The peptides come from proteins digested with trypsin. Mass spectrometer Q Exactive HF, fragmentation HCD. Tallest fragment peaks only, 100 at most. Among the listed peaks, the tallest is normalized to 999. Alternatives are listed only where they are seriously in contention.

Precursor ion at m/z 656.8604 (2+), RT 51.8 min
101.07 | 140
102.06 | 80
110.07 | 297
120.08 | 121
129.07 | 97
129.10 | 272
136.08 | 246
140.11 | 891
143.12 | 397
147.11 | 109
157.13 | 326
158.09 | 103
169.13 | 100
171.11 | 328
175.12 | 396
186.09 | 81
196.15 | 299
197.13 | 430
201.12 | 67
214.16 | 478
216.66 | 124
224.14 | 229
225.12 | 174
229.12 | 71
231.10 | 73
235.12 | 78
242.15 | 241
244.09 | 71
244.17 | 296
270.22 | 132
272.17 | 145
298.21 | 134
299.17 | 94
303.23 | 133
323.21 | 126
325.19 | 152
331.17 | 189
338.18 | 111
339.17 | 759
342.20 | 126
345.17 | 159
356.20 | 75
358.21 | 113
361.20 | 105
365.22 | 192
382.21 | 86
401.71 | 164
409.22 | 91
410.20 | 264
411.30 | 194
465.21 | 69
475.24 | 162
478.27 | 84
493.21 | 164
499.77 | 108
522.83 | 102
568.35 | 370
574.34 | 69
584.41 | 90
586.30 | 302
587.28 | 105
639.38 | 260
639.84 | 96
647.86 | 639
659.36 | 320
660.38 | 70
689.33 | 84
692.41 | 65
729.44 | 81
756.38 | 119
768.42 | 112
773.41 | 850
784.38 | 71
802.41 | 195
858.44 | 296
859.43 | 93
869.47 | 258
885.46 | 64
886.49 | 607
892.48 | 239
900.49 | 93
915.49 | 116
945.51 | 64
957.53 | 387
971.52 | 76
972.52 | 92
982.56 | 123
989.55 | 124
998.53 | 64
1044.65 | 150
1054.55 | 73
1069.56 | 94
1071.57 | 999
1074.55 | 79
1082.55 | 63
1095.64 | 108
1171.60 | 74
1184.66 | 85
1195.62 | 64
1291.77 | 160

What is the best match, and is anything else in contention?
QLNALNK[Propionyl]NWR, 0.90

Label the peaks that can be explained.
y8	1071.57
y5	773.41
b3-NH3	339.17
precursor-H2O++	647.86
y6	886.49
a2	214.16
y1	175.12
y7	957.53
y4	659.36
b4-NH3	410.20
y6-NH3	869.47
b2	242.15
b2-H2O	224.14
b2-NH3	225.12
y3	475.24
a1	101.07
y5-NH3	756.38
b3-H2O	338.18
y2	361.20
y1-NH3	158.09
LNA internal	299.17
b4-H2O	409.22
y9	1184.66
b3	356.20
y8-NH3	1054.55

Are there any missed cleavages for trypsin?
Count: 0.

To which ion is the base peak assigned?
That peak, m/z 1071.57, is y8: the last 8 residues (NALNKNWR), charge 1+.